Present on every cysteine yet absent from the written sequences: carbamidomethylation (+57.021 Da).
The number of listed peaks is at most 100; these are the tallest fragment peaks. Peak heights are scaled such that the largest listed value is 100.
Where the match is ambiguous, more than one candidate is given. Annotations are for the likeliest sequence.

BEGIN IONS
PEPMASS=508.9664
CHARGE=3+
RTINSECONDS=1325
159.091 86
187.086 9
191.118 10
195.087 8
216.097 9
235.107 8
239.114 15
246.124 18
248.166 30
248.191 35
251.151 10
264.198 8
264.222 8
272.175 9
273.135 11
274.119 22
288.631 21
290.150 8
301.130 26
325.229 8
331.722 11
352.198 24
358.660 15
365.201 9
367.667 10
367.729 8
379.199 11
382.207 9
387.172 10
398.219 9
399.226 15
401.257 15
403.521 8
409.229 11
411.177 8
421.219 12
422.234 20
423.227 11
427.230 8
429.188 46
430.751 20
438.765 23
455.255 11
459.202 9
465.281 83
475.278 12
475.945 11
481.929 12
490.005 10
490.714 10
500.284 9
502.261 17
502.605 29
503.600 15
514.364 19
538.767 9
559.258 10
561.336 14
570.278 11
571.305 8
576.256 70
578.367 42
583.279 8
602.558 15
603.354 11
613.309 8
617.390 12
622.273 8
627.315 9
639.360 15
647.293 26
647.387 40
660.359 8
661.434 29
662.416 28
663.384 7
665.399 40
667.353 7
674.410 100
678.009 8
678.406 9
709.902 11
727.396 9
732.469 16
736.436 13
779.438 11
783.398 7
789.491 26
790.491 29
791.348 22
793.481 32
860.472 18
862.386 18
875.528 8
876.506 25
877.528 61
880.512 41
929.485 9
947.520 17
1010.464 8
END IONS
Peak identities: y2 +PK[Label:2H(4)] 248.191 | y6 617.390 | y7 +G 674.410 | y8 2+ +W 430.751 | y9 +S 947.520 | b2 +HT 239.114 | b3 +I 352.198 | b4 +I 465.281 | b5 +I 578.367 | b6 +S 665.399 | b12 2+ 639.360 | y5-NH3 2+ 272.175 | y8-NH3 2+ 422.234 | b6-H2O 647.387 | int. WGG 301.130 | int. IISW 500.284 | immonium W 159.091
Ranked matches:
#1 HTIIISWGGVNVPK[Label:2H(4)]: 0.99
Modified residues: a SILAC label on K14 | Calculated monoisotopic mass: 1523.8762 Da | Intensity explained: 32% | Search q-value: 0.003 | Source protein: Filamin-C (FLNC, Q14315) | Location: 738-751 | Order not fixed by the main ion series: H1-T2, G9-V12, P13-K14

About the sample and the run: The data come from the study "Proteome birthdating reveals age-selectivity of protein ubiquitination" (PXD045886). This sample is of Homo sapiens origin. Cleaved with trypsin. Instrument = Orbitrap Fusion Lumos; fragmentation = HCD.